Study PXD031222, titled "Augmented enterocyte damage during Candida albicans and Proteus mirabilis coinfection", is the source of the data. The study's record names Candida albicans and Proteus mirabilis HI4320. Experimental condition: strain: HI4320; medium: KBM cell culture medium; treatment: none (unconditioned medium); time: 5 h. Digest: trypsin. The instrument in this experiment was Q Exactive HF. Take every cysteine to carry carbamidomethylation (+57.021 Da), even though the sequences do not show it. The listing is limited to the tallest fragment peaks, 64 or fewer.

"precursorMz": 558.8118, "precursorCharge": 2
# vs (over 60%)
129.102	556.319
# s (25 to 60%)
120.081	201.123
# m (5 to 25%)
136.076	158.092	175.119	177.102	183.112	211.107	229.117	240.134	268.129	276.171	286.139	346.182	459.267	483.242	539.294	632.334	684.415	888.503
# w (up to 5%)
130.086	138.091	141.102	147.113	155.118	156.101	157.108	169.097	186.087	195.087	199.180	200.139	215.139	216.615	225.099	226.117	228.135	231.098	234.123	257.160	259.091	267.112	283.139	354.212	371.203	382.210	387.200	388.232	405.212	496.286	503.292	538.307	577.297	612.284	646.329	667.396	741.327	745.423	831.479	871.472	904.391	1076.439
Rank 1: EVGFKPAGGVR
Confidence in the match: 99%
Runners-up: none
Modified residues: none
Calculated mass: 1115.6087 Da
Precursor error: +0.3 ppm
Cleavages seen: 7 of 10
Protein's organism: Proteus mirabilis
Residues whose order the peaks leave open: E1-V2, G8-V10
Peak labels:
y1	175.12
y4	388.23
y5	459.27
y6	556.32
y7	684.42
y8	831.48
y9	888.50
b2	229.12
b3	286.14
y1-H2O	157.11
y1-NH3	158.09
y2-NH3	257.16
y4-NH3	371.20
y6-NH3	539.29
y9-NH3	871.47
b2-H2O	211.11
b3-H2O	268.13
a2	201.12
PA-CO internal	141.10
PA internal	169.10
AGG internal	186.09
PAG internal	226.12
FK internal	276.17
PAGG internal	283.14
KPAG internal	354.21
PAGGV internal	382.21
F immonium	120.08